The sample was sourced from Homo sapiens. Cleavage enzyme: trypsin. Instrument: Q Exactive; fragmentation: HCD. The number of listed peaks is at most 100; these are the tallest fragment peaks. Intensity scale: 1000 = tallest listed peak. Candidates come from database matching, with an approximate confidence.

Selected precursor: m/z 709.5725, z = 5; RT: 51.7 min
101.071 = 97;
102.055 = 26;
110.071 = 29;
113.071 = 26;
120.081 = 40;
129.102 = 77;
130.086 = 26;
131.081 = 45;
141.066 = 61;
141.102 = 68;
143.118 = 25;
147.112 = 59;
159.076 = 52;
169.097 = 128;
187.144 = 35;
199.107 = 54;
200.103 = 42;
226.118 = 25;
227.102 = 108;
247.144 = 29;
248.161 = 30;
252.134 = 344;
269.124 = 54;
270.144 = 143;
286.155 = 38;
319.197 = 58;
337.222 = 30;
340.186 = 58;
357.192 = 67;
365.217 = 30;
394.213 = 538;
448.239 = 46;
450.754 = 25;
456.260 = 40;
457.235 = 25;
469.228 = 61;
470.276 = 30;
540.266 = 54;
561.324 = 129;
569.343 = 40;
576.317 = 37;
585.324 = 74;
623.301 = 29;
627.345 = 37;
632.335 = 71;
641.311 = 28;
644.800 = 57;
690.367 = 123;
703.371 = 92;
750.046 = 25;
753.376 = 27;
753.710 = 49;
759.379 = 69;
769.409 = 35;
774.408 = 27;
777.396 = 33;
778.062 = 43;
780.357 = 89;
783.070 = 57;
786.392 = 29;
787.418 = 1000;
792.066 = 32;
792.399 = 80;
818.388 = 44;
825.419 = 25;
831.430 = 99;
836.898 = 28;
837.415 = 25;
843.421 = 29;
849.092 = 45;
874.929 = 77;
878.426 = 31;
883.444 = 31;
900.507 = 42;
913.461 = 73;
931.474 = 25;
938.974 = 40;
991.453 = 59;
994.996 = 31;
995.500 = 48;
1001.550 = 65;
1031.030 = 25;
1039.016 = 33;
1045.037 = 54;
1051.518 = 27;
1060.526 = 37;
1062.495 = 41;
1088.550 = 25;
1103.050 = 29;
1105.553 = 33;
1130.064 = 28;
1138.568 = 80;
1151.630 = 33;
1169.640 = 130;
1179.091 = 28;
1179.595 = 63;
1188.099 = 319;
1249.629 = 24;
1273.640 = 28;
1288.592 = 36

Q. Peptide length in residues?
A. Residue count: 33.

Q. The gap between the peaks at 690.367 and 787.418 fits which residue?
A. The separation is 97.051, consistent with proline (P) at residue mass 97.053.

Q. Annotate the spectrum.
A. 101.071: Imm-Q; 102.055: Imm-E; 110.071: Imm-H; 129.102: y1-H2O+; 130.086: y1-NH3+; 131.081: a2+; 141.066: b2-H2O+; 141.102: internal-PA-CO; 147.112: y1+; 159.076: b2+; 169.097: internal-PA; 199.107: internal-PE-CO; 200.103: internal-AQ; 227.102: internal-PE; 248.161: y2+; 252.134: internal-PAT-H2O; 269.124: b3-H2O+; 270.144: internal-PAT; 319.197: y3+; 340.186: internal-LPE; 394.213: y7++; 448.239: y4+; 450.754: y8++; 469.228: internal-PELE; 540.266: internal-PELEA; 561.324: y5+; 576.317: y11-H2O++; 585.324: y11++; 641.311: internal-PELEAT; 690.367: y6+; 759.379: b21+++; 769.409: y7-H2O+; 787.418: y7+; 792.399: b22+++; 818.388: b15++; 874.929: b16++; 900.507: y8+; 938.974: b17++; 1001.550: y9+; 1039.016: b19++; 1103.050: b20++; 1138.568: b21++; 1151.630: y11-H2O+; 1169.640: y11+; 1179.091: b22-H2O++; 1179.595: b22-NH3++; 1188.099: b22++; 1249.629: b12+

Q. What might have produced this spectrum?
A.
#1 GTQGAEEVLRAHEEQLKEAQAVPATLPELEATK (almost certain)

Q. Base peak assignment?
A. m/z 787.418 represents y7+, namely the last 7 residues (PELEATK), charge 1+.

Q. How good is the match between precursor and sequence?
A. The error is +1.3 ppm, given a calculated m/z of 709.5716.

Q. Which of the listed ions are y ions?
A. y1, y2, y3, y4, y5, y6, y7, y8, y9 and y11.